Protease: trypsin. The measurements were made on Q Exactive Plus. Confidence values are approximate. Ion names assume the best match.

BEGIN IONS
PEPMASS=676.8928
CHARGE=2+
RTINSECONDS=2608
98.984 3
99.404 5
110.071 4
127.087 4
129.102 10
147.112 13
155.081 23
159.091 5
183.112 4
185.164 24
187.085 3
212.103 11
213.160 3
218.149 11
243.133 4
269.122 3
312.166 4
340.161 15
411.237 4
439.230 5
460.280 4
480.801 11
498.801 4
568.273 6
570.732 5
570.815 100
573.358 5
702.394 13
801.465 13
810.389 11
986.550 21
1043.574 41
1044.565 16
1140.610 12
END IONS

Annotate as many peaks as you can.
570.815,y12++
1043.574,y11
185.164,a2
155.081,internal PG
986.550,y10
340.161,internal PGGGA
801.465,y7
702.394,y6
147.112,y1
1140.610,y12
212.103,internal PGG
218.149,y2
129.102,y1-H2O
439.230,internal PGGGAV
573.358,y5
243.133,internal EI
460.280,y4
127.087,internal PG-CO
213.160,b2
269.122,internal PGGG

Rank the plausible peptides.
{"LVPGGGAVEIELAK": "99%"}

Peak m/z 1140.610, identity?
The ion y12 gives the peak at m/z 1140.610; it corresponds to the last 12 residues (PGGGAVEIELAK), charge 1+.

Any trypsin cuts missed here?
No missed sites.